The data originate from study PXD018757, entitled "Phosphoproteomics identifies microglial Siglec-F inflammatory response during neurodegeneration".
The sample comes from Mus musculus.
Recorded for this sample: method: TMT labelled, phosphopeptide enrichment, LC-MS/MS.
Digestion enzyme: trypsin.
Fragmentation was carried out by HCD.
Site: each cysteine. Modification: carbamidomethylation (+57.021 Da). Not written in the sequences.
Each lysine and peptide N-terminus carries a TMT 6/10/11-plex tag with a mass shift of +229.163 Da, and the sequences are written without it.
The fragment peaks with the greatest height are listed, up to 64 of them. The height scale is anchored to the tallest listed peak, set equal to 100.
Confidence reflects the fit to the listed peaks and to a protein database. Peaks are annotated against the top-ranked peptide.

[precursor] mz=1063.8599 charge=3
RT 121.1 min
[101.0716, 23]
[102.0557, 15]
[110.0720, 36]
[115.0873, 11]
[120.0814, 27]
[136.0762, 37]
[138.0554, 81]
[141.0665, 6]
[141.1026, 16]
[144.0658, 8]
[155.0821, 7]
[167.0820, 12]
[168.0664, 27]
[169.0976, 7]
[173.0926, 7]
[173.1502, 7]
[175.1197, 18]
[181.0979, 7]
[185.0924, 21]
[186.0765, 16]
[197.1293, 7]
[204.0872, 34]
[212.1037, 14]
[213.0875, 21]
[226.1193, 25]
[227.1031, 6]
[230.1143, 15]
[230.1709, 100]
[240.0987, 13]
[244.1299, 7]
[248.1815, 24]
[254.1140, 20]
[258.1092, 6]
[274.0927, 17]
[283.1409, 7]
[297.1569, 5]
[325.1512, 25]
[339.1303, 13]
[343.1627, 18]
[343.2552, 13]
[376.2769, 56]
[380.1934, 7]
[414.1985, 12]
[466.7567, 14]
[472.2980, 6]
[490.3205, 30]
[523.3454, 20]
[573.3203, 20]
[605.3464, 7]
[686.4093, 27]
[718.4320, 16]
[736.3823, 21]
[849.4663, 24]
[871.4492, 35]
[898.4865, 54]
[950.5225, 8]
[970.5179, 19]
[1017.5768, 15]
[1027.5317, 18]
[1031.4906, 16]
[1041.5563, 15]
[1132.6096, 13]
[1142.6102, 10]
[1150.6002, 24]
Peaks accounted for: y1 +K (376.2769) | y2 +F (523.3454) | y3 +Y (686.4093) | y5 +PD (898.4865) | y6 +E (1027.5317) | b1 +I (343.2552) | b2 +E (472.2980) | b7 (871.4492) | b8 +V (970.5179) | b9 +A (1041.5563) | b10 +T (1142.6102) | Q immonium (101.0716) | E immonium (102.0557) | F immonium (120.0814) | Y immonium (136.0762) | intact tag (230.1709)
ID: IEGGNGNVATQQNS(+79.97)LEQLEPDYFK
ID confidence: 85%
Alternatives: IEGGNGNVAT(+79.97)QQNSLEQLEPDYFK (5%)
PTMs: phosphorylation on S14 | Calculated monoisotopic mass: 3188.5433 Da | Bonds covered: 11 of 23 | From protein: Receptor-binding cancer antigen expressed on SiSo cells (Ebag9, Q9D0V7) | Residues: 73-96 | Taxon: Mus musculus